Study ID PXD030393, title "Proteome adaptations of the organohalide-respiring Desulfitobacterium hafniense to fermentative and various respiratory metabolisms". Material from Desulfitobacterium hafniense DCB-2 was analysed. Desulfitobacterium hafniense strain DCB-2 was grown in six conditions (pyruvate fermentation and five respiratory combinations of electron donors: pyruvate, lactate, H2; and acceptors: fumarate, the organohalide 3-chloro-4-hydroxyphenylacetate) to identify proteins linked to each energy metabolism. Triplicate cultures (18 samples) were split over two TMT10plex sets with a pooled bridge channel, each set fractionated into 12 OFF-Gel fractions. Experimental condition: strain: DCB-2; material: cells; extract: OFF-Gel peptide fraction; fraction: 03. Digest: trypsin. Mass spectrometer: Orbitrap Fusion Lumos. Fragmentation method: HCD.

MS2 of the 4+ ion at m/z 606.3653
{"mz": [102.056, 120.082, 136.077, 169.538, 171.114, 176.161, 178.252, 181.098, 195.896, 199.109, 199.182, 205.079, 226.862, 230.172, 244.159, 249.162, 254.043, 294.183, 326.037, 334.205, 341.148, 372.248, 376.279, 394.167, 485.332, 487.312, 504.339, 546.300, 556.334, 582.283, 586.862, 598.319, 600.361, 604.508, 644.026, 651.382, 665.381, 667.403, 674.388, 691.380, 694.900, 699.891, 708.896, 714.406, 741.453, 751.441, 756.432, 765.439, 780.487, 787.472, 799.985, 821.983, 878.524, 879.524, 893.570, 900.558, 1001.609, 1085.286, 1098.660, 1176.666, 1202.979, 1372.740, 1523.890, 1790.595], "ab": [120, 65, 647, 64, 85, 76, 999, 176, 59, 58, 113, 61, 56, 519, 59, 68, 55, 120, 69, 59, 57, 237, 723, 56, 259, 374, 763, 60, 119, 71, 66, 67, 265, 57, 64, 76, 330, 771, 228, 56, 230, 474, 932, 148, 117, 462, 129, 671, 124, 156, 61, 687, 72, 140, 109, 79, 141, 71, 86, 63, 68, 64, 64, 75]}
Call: [TMT6plex]-AALDNEK[TMT6plex]ESILLYQK[TMT6plex] (99%)
Molecular formula: C101[13C]12H187N22[15N]3O32
Monoisotopic mass: 2421.4088 Da
Mass error: +9.6 ppm
Bonds covered: 11 of 14
Protein match: Rubrerythrin (Dhaf_2304, B8FTA1)
Location: 94-108
Protein's organism: Desulfitobacterium hafniense
Order taken from the database: A1-A2, E6-E8
Fragment ions:
102.056 → immonium E
136.077 → immonium Y
230.172 → cleaved tag
244.159 → y2-NH3^2
334.205 → y3^2
372.248 → b2
376.279 → y1
485.332 → b3
487.312 → y2-NH3
504.339 → y2
600.361 → b4
665.381 → b8^2
667.403 → y3
699.891 → b9-H2O^2
708.896 → b9^2
714.406 → b5
756.432 → b10-H2O^2
765.439 → b10^2
780.487 → y4
821.983 → b11^2
878.524 → b12^2
893.570 → y5